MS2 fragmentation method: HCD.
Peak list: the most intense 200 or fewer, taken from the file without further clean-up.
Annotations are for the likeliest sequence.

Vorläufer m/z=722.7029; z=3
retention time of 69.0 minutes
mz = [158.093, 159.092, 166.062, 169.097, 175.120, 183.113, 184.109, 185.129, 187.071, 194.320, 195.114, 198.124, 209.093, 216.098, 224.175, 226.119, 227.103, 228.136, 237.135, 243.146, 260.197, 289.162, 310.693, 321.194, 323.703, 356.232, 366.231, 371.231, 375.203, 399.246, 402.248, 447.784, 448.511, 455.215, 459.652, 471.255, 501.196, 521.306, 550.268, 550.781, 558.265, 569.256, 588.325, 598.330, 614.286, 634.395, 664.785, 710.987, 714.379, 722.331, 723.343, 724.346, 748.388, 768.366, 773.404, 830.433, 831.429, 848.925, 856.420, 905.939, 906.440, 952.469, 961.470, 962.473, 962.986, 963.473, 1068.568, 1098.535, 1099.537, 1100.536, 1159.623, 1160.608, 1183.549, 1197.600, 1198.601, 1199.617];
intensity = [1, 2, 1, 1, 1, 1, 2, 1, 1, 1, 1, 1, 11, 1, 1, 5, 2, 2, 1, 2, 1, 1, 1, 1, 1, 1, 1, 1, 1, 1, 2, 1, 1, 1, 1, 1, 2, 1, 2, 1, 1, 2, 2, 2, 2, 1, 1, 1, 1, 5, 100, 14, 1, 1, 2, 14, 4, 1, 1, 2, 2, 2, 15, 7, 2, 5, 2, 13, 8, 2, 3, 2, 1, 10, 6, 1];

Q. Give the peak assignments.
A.
158.093: y_1-NH3
159.092: immonium W
175.120: y_1
185.129: internal-AI
187.071: internal-DA
226.119: b_2-NH3
228.136: internal-LGG
237.135: internal-VH
243.146: b_2
289.162: y_3
356.232: b_3
402.248: y_4
471.255: b_4
588.325: y_5
748.388: y_14++
768.366: b_7-NH3
773.404: y_7
830.433: y_8
831.429: y_8 iso1
856.420: b_8
905.939: y_17++
906.440: y_17++ iso1
952.469: b_9-NH3
961.470: y_9
962.473: y_9 iso1
963.473: y_9 iso2
1068.568: b_10
1098.535: y_10
1099.537: y_10 iso1
1100.536: y_10 iso2
1197.600: y_11
1198.601: y_11 iso1

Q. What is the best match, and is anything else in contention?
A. NKLDAENAIVHMGGQWLGGR
How sure: 0.99
Close rivals: none

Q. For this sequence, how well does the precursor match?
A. Taking 722.7006 as the calculated m/z, the error equals +3.2 ppm.